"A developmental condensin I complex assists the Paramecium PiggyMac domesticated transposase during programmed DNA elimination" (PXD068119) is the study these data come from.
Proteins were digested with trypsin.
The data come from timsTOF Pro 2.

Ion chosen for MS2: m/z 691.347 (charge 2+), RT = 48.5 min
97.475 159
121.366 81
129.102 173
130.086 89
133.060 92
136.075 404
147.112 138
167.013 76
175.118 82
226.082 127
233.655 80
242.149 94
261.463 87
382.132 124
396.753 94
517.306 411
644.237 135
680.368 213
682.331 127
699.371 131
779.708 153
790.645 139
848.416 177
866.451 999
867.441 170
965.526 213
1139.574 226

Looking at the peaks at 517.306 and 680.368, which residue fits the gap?
A difference of 163.062 is observed; it matches tyrosine (Y), residue mass 163.063.

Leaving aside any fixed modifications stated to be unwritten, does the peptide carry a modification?
No, none to report.

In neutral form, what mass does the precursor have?
Mass (neutral) 1380.679 Da, computed as (m/z − 1.00728) × 2.

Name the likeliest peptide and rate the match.
QNSSVWYGATLR
Chance of being right: 0.99

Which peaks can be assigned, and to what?
y7	866.451
y5	517.306
imm. Y	136.075
y10	1139.574
y6	680.368
y8	965.526
b2-NH3	226.082
precursor-H2O++	682.331
y1	175.118

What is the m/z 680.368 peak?
m/z 680.368 is labelled y6, which refers to the last 6 residues (YGATLR), charge 1+.